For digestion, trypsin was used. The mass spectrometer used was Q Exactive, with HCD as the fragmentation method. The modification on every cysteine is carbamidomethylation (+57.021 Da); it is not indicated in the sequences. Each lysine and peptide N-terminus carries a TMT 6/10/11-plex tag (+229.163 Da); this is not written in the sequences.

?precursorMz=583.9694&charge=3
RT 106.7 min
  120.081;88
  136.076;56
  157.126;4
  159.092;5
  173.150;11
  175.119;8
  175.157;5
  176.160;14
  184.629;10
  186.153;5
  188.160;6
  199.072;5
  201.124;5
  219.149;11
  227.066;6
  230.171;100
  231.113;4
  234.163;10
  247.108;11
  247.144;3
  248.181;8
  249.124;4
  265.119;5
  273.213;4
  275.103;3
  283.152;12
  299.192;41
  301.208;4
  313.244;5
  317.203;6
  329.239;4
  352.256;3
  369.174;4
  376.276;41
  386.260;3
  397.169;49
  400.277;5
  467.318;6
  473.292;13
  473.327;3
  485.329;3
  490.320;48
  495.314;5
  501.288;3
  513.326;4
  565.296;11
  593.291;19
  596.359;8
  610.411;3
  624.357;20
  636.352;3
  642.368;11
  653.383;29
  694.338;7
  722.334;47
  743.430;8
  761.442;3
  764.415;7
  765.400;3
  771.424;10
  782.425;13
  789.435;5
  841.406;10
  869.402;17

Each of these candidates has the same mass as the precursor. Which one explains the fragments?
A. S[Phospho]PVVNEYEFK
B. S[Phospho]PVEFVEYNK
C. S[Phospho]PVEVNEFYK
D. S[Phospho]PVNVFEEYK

B

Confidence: near certain
Ion assignments: [(376.276, "y(1)"), (490.320, "y(2)"), (653.383, "y(3)"), (782.425, "y(4)"), (397.169, "b(1)"), (593.291, "b(3)"), (722.334, "b(4)"), (869.402, "b(5)"), (473.292, "y(2)-NH3"), (636.352, "y(3)-NH3"), (764.415, "y(4)-H2O"), (765.400, "y(4)-NH3"), (495.314, "b(3)-H3PO4"), (624.357, "b(4)-H3PO4"), (771.424, "b(5)-H3PO4"), (369.174, "a(1)"), (565.296, "a(3)"), (694.338, "a(4)"), (841.406, "a(5)"), (219.149, "int(FV-CO)"), (247.144, "int(FV)"), (120.081, "imm. F"), (136.076, "imm. Y"), (230.171, "intact tag")]